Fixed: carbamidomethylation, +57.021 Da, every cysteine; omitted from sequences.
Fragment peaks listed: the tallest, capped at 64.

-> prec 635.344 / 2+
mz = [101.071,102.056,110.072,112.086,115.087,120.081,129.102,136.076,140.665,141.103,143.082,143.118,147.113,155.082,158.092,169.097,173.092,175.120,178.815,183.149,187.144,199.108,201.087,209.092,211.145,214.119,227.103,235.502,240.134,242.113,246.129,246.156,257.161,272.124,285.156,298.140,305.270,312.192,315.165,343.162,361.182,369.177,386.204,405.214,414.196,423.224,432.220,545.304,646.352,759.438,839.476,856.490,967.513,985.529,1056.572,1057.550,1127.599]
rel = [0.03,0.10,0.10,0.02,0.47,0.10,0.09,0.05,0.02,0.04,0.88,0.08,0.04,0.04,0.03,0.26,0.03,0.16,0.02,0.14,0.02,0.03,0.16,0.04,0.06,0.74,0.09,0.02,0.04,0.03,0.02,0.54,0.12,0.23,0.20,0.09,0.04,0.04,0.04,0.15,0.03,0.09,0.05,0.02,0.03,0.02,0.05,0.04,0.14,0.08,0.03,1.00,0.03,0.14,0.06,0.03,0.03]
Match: AAAAEPLTLADAR (confident, 99%)
Chemical formula: C54H92N16O19
Theoretical neutral mass: 1268.6725 Da
Species: Cupriavidus necator
Observed mass: 1268.673 Da
Peak annotations: 102.056 (E immonium) | 112.086 (R-NH3 immonium) | 115.087 (a2) | 143.082 (b2) | 158.092 (y1-NH3) | 173.092 (AE-CO internal) | 175.120 (y1) | 183.149 (PL-CO internal) | 199.108 (EP-CO internal) | 201.087 (AE internal) | 209.092 (EP-H2O internal) | 211.145 (PL internal) | 214.119 (b3) | 227.103 (EP internal) | 246.156 (y2) | 257.161 (a4) | 272.124 (AAE internal) | 285.156 (b4) | 298.140 (AEP internal) | 312.192 (PLT internal) | 315.165 (y6-NH3^2) | 343.162 (AAAE internal) | 361.182 (y3) | 369.177 (AAEP internal) | 386.204 (a5) | 414.196 (b5) | 432.220 (y4) | 545.304 (y5) | 646.352 (y6) | 759.438 (y7) | 856.490 (y8) | 967.513 (y9-H2O) | 985.529 (y9) | 1056.572 (y10) | 1127.599 (y11)

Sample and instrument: organism=Cupriavidus necator H16. Proteins were proteolysed with trypsin. The instrument used was Q Exactive HF. Fragments with a clear isotope pattern were recalculated as singly charged ions.